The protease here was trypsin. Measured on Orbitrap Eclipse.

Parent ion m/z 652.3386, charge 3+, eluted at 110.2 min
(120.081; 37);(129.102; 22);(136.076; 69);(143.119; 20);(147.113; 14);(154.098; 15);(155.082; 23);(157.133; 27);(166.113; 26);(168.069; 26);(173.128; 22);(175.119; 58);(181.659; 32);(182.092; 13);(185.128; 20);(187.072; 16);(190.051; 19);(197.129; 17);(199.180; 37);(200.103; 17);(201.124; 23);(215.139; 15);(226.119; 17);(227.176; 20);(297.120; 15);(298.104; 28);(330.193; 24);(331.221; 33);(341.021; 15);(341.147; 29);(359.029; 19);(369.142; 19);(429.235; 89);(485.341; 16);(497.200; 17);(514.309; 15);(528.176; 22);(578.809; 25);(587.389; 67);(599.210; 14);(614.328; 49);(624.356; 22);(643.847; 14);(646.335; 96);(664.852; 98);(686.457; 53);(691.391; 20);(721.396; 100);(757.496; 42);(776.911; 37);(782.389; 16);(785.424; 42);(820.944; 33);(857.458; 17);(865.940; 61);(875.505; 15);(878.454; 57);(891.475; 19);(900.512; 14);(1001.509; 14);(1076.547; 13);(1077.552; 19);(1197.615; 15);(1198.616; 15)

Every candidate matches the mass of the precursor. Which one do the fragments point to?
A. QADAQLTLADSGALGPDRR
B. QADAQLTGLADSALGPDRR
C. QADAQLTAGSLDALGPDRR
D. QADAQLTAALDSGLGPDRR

Option D. Per candidate, the matched b and y ions number 10 for A, 10 for B, 11 for C and 13 for D.

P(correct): 0.99
Assigned peaks:
175.119 y1+
331.221 y2+
166.113 y2++
857.458 y8+
429.235 y8++
578.809 y11++
614.328 y12++
664.852 y13++
721.396 y14++
785.424 y15++
820.944 y16++
878.454 y17++
200.103 b2+
776.911 y15-NH3++
182.092 b2-H2O+
297.120 b3-H2O+
298.104 b3-NH3+
369.142 b4-NH3+
497.200 b5-NH3+
646.335 parent-H2O+++
155.082 int(GP)
157.133 int(AL-CO)
185.128 int(AL)
187.072 int(AD)
197.129 int(LT-H2O)
215.139 int(LT)